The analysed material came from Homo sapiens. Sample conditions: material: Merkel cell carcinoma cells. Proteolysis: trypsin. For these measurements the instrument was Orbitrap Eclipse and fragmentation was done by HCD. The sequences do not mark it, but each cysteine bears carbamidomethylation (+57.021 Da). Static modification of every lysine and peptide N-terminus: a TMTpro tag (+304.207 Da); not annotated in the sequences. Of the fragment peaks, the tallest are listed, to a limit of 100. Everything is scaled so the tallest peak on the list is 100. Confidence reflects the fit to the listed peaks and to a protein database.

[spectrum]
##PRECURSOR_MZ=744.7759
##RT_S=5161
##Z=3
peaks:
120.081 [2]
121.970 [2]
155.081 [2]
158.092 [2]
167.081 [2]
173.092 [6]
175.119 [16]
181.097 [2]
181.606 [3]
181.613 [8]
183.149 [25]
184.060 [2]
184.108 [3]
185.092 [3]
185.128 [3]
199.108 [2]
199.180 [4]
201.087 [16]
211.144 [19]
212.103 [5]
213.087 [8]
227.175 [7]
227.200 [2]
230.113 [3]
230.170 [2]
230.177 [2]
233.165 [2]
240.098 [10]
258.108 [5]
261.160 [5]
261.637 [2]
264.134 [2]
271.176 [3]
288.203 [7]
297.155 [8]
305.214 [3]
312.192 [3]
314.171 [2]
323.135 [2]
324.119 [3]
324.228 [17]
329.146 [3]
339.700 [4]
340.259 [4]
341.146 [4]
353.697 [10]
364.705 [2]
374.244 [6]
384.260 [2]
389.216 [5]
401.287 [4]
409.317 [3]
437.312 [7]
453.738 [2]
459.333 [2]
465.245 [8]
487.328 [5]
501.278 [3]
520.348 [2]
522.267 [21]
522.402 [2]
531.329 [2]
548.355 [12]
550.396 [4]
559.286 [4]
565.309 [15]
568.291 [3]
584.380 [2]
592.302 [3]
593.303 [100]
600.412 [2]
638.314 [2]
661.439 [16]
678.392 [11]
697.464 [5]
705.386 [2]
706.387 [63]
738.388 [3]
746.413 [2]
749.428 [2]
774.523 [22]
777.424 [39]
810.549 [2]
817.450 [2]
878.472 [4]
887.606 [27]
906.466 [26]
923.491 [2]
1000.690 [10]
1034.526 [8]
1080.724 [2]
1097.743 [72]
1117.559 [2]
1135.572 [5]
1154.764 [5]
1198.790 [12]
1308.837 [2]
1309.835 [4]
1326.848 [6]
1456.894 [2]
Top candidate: CGAIAEQTPILLLFLLR (0.99)
PTMs: only the fixed ones; Theoretical neutral mass: 2231.3036 Da; Mass error: +1.0 ppm; Protein: Leucine-rich PPR motif-containing protein, mitochondrial (LRPPRC, P42704); Residues: 1277-1293; Organism: Homo sapiens; Precursor neutral mass: 2231.306 Da; Residues whose order the peaks leave open: none
Fragment matches: {"b3": 593.303, "y9": 1097.743, "b4": 706.387, "b5": 777.424, "y7": 887.606, "b6": 906.466, "int PI-CO": 183.149, "y6": 774.523, "b2": 522.267, "int PI": 211.144, "int PIL": 324.228, "y5": 661.439, "int AE": 201.087, "y1": 175.119, "a3": 565.309, "y10": 1198.790, "y4": 548.355, "a4": 678.392, "y8": 1000.690, "int EQ-H2O": 240.098, "b1": 465.245, "b7": 1034.526, "int PILL": 437.312, "int IL": 227.175, "y2": 288.203, "int LLF": 374.244, "int AE-CO": 173.092, "y11": 1326.848, "int PILLLF": 697.464, "b8": 1135.572, "int QT-H2O": 212.103, "int LF": 261.160, "int EQ": 258.108, "int LLLF": 487.328, "y3": 401.287, "int IL-CO": 199.180, "int ILL": 340.259, "int PILLL": 550.396, "a6": 878.472, "int AEQ": 329.146, "y2-NH3": 271.176, "int AI": 185.128, "int QT": 230.113, "whole tag": 305.214, "int TPI": 312.192, "y3-NH3": 384.260, "imm. F": 120.081, "y1-NH3": 158.092, "b8-H2O": 1117.559, "int TP-H2O": 181.097, "y11-H2O": 1308.837, "int IAE": 314.171, "a5": 749.428, "y4-NH3": 531.329, "int LF-CO": 233.165, "int TP": 199.108, "y9-NH3": 1080.724}